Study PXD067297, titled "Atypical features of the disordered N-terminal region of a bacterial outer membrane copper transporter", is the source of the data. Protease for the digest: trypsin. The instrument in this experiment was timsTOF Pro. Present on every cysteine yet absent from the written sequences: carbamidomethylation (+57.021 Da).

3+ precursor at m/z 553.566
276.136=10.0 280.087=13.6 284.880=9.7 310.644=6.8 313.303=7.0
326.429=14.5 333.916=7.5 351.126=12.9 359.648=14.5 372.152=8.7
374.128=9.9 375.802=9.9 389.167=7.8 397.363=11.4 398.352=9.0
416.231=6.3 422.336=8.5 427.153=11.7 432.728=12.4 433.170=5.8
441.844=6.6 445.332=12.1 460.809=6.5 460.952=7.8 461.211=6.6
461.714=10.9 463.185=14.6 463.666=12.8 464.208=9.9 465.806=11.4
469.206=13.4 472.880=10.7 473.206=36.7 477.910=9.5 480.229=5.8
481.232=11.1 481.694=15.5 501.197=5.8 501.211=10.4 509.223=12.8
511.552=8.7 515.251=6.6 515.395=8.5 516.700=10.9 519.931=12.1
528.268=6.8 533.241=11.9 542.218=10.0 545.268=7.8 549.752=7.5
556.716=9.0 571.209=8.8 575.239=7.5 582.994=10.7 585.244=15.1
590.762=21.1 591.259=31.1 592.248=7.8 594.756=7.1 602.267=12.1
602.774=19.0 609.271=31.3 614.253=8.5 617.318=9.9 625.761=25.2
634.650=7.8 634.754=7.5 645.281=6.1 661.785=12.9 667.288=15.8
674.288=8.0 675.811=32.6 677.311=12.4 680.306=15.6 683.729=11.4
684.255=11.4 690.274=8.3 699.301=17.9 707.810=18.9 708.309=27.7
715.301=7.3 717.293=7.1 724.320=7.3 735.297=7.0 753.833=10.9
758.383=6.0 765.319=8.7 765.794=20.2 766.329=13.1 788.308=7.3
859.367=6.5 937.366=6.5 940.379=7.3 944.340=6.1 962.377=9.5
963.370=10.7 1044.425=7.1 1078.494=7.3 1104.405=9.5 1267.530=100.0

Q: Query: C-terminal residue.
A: K, that is, lysine.

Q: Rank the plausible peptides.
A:
1. EDFSDRNDAEWM[Oxidation]K | confident

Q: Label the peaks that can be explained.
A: y(2)-H2O (276.14); b(3)-H2O (374.13); y(6)-H2O^2 (389.17); y(3)-CH4SO (416.23); y(3) (480.23); b(9)-H2O^2 (516.70); y(8)^2 (533.24); y(4)-CH4SO (545.27); y(9)^2 (590.76); y(4)-H2O (591.26); y(4)-NH3 (592.25); y(4) (609.27); y(10)-NH3^2 (625.76); y(11)-CH4SO^2 (675.81); y(5) (680.31); y(11)-NH3^2 (699.30); y(11)^2 (707.81); y(11)^2 isotope (708.31); y(12)^2 (765.32); y(10) (1267.53)

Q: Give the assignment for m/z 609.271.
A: Peak m/z 609.271 -> y(4): the last 4 residues (EWMK), charge 1+.

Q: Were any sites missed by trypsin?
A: 1 missed: after R6.

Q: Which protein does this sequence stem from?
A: Succinate dehydrogenase flavoprotein subunit (CCNA_03642, A0A0H3CCQ9), residues 544 to 556.

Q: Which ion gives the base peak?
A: You are looking at y(10) at m/z 1267.530, which corresponds to the last 10 residues (SDRNDAEWMK), charge 1+.